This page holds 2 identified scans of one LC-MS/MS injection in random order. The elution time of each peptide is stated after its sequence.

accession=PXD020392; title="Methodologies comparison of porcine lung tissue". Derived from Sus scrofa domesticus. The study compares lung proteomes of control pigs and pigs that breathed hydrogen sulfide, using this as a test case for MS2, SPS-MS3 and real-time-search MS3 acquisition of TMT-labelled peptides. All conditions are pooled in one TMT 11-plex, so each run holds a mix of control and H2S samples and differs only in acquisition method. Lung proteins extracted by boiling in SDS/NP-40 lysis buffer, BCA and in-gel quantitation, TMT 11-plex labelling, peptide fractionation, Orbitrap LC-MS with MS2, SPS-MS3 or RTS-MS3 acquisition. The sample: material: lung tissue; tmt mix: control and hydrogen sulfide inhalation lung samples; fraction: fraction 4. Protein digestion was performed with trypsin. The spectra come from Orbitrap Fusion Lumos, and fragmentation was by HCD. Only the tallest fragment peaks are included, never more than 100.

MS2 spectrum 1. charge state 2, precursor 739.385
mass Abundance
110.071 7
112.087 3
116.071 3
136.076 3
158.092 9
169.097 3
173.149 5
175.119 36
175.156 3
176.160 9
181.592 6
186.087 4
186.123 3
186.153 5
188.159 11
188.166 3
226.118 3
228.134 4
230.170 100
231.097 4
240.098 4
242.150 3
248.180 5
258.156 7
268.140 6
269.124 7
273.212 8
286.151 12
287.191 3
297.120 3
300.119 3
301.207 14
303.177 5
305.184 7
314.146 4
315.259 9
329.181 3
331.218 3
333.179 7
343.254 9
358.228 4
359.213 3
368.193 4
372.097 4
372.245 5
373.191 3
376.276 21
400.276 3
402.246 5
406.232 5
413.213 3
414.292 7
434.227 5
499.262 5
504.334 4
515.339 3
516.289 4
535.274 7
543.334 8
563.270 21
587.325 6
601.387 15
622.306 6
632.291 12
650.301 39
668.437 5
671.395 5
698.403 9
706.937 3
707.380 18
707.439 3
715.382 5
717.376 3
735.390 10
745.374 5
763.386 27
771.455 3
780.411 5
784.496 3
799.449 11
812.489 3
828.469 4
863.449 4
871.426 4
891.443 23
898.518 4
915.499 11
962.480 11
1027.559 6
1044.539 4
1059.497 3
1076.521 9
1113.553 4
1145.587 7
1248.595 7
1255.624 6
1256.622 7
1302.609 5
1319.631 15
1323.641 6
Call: [TMT6plex]-CTESLQANVQR [confident, 99%]
Interpreted peaks:
imm(R-NH3): 112.087
y1-NH3: 158.092
y1: 175.119
cleaved tag: 230.170
y2-NH3: 286.151
y2: 303.177
a1: 305.184
internal QAN: 314.146
internal SLQ: 329.181
b1: 333.179
y3: 402.246
a2: 406.232
internal QANV: 413.213
b2: 434.227
y4-NH3: 499.262
y4: 516.289
a3: 535.274
b3: 563.270
y5: 587.325
a4: 622.306
b4-H2O: 632.291
b4: 650.301
y6: 715.382
a5: 735.390
b5-H2O: 745.374
b5: 763.386
y7: 828.469
a6: 863.449
b6: 891.443
y8: 915.499
b7: 962.480
y9: 1044.539
b8-NH3: 1059.497
b8: 1076.521
y10: 1145.587
Retention time: 86.5 min

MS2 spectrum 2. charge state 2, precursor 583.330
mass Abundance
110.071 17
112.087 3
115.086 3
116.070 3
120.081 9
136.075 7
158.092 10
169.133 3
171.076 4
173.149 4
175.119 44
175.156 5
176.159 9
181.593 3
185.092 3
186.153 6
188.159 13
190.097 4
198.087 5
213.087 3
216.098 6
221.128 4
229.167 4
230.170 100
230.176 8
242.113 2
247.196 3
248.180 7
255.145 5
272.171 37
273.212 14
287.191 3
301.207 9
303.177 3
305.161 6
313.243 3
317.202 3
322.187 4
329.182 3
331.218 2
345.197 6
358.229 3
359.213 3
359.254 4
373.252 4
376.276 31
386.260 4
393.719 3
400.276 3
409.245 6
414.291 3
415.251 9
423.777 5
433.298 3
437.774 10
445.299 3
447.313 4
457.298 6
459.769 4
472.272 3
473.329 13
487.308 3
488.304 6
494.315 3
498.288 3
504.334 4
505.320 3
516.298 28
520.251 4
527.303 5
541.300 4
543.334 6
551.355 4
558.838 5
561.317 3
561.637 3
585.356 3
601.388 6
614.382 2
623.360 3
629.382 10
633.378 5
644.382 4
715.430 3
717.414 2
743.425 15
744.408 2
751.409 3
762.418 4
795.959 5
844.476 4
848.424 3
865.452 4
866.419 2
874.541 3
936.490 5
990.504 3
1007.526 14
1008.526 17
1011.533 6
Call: [TMT6plex]-ANTINTFR [confident, 99%]
Interpreted peaks:
imm(R-NH3): 112.087
imm(F): 120.081
y1-NH3: 158.092
y1: 175.119
cleaved tag: 230.170
a1: 273.212
b1: 301.207
y2-NH3: 305.161
y2: 322.187
internal NTI: 329.182
b2: 415.251
a3: 488.304
b3-H2O: 498.288
b3: 516.298
y4-NH3: 520.251
a4: 601.388
b4: 629.382
a5: 715.430
b5: 743.425
y6: 751.409
b6: 844.476
y7-NH3: 848.424
y7: 865.452
Retention time: 69.8 min